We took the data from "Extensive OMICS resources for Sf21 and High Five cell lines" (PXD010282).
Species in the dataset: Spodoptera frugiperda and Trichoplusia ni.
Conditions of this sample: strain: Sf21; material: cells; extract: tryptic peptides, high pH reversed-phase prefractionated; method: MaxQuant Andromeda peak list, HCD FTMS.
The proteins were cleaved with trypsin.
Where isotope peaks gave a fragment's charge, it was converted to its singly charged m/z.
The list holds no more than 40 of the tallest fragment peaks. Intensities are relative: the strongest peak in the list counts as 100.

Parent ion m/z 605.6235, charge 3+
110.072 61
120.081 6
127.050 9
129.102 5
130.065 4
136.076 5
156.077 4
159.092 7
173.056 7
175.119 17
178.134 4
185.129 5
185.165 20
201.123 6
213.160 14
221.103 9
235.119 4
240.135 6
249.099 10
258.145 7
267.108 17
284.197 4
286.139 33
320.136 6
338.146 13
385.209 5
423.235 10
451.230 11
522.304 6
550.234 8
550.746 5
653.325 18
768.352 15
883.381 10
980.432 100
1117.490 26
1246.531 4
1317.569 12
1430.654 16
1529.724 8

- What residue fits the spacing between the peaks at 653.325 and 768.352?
  That is a gap of 115.027, so it matches aspartate (D) (residue mass 115.027).

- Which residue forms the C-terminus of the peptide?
  That is arginine (R).

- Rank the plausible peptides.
  GDIVLAEHPDDTTFER (99%)

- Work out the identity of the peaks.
  175.119 → y1
451.230 → y3
653.325 → y5
768.352 → y6
883.381 → y7
980.432 → y8
1117.490 → y9
1246.531 → y10
1317.569 → y11
1430.654 → y12
1529.724 → y13
173.056 → b2
286.139 → b3
385.209 → b4
258.145 → a3
185.129 → int LA
185.165 → int IV-CO
213.160 → int IV
235.119 → int HP
249.099 → int EH-H2O
267.108 → int EH
284.197 → int VLA
320.136 → int AEH-H2O
338.146 → int AEH
110.072 → immonium H
120.081 → immonium F

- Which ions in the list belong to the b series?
  b2, b3 and b4.

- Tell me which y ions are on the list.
  y1, y3, y5, y6, y7, y8, y9, y10, y11, y12 and y13.